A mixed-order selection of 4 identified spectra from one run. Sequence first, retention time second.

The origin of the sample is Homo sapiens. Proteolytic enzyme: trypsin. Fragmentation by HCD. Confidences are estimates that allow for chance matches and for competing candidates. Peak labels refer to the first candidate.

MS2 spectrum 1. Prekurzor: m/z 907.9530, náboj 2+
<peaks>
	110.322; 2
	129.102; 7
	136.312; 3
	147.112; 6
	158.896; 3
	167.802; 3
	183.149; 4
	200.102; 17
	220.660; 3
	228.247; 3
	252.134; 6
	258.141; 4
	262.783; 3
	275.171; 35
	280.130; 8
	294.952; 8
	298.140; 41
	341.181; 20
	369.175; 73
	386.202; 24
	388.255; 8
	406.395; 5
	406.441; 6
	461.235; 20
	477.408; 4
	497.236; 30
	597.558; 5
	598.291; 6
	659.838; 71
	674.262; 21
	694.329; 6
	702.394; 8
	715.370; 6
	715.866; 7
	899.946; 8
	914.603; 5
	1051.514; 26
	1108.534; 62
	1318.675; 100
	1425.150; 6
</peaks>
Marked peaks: [(129.102, "y1-H2O"), (147.112, "y1"), (200.102, "internal AQ"), (258.141, "y2-NH3"), (275.171, "y2"), (280.130, "b3-H2O"), (298.140, "b3"), (341.181, "a4"), (369.175, "b4"), (386.202, "y3-H2O"), (461.235, "y4"), (497.236, "b5"), (598.291, "y5"), (659.838, "y12++"), (1051.514, "y9"), (1108.534, "y10"), (1318.675, "y12")]
Interpretation: [-17.0265]-QSVAQPLGPENLHGEQK
Est. probability: 0.99
RT (min): 42.2

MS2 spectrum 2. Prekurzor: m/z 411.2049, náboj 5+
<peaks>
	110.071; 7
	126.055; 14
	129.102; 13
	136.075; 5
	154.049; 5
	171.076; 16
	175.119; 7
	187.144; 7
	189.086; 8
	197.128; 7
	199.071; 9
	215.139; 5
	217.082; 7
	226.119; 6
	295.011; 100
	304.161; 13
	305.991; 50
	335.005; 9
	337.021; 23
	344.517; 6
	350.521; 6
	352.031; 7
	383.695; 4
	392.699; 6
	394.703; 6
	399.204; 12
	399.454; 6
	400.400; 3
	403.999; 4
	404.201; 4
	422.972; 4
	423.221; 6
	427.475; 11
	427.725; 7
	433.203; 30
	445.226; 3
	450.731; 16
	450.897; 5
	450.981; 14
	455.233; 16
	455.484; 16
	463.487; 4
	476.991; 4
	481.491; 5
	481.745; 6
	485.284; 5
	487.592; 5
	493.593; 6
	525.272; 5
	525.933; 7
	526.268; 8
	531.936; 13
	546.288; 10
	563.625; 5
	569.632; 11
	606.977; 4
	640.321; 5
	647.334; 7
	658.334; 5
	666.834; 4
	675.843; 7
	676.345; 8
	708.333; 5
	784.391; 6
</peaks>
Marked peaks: [(110.071, "imm. H"), (175.119, "y1"), (189.086, "a2"), (199.071, "b2-H2O"), (217.082, "b2"), (304.161, "y2"), (350.521, "y8+++"), (383.695, "y6-H2O++"), (392.699, "y6++"), (433.203, "y3"), (450.897, "y11+++"), (493.593, "y12+++"), (525.272, "y8++"), (531.936, "y13+++"), (546.288, "y4"), (569.632, "y14+++"), (640.321, "y10++"), (647.334, "y5"), (666.834, "y11-H2O++"), (675.843, "y11++"), (676.345, "y11++ M+1"), (784.391, "y6")]
Interpretation: ESEIDKATEHKHTLEER
Est. probability: 0.99
RT (min): 31.5

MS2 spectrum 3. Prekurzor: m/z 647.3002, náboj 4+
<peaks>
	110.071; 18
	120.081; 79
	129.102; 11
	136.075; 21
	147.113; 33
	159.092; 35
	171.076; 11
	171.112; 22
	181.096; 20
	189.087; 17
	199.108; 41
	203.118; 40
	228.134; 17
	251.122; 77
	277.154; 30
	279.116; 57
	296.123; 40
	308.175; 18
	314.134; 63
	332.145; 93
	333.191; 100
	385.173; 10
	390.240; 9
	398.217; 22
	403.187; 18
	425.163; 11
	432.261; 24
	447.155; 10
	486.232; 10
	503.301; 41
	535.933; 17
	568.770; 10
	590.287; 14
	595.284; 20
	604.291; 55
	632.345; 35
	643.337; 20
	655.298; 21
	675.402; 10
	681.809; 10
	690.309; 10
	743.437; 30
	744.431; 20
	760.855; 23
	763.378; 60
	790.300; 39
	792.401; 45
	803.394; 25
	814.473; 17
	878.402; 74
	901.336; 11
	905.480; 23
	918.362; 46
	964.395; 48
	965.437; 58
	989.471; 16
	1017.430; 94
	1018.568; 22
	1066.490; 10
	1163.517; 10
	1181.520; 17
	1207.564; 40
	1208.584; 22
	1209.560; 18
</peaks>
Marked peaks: [(110.071, "imm. H"), (120.081, "imm. F"), (129.102, "y1-H2O"), (147.113, "y1"), (159.092, "imm. W"), (171.076, "internal TS-H2O"), (171.112, "internal AV"), (181.096, "internal PT-H2O"), (189.087, "internal TS"), (199.108, "internal PT"), (228.134, "internal VQ"), (251.122, "internal FM-CO"), (279.116, "internal FM"), (296.123, "internal PTD-H2O"), (314.134, "internal PTD"), (333.191, "y2"), (385.173, "internal APTD"), (432.261, "y3"), (447.155, "internal DMEA"), (486.232, "b8-H2O++"), (503.301, "y4"), (568.770, "b9++"), (595.284, "b10-H2O++"), (604.291, "b10++"), (632.345, "y5"), (643.337, "b5"), (690.309, "y12++"), (760.855, "b13++"), (763.378, "y6"), (878.402, "y7"), (965.437, "y8"), (989.471, "b8"), (1066.490, "y9"), (1163.517, "y10-H2O"), (1181.520, "y10"), (1207.564, "b10")]
Interpretation: HKFMVQSMFAPTDTSDMEAVWK
Est. probability: 0.99
RT (min): 62.4

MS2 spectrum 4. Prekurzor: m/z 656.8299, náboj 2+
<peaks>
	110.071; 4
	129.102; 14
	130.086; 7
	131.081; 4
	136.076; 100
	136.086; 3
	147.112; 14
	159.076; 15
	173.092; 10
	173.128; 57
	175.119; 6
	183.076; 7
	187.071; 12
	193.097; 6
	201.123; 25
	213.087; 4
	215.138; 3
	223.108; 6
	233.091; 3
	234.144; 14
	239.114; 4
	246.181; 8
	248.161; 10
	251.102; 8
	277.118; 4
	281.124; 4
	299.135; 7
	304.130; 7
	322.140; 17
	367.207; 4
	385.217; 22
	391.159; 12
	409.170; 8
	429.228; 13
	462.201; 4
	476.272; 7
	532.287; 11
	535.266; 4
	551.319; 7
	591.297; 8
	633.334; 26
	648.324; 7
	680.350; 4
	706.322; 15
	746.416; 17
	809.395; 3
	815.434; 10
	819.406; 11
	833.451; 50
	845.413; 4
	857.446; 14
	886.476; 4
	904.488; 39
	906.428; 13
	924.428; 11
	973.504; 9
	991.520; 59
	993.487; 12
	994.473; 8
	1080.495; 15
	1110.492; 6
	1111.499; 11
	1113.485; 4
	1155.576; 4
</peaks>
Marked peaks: [(110.071, "imm. H"), (129.102, "y1-H2O"), (130.086, "y1-NH3"), (131.081, "a2"), (136.076, "imm. Y"), (147.112, "y1"), (159.076, "b2"), (173.128, "internal SI-CO"), (201.123, "internal SI"), (215.138, "internal IT"), (223.108, "internal YS-CO"), (233.091, "internal YS-H2O"), (239.114, "internal HT"), (248.161, "y2"), (251.102, "internal YS"), (304.130, "b3-H2O"), (322.140, "b3"), (367.207, "y3-H2O"), (385.217, "y3"), (391.159, "b4-H2O"), (409.170, "b4"), (462.201, "b5-H2O"), (532.287, "y4"), (633.334, "y5"), (746.416, "y6"), (815.434, "y7-H2O"), (833.451, "y7"), (886.476, "y8-H2O"), (904.488, "y8"), (973.504, "y9-H2O"), (991.520, "y9")]
Interpretation: TGYSASITFHTK
Est. probability: 0.99
RT (min): 39.8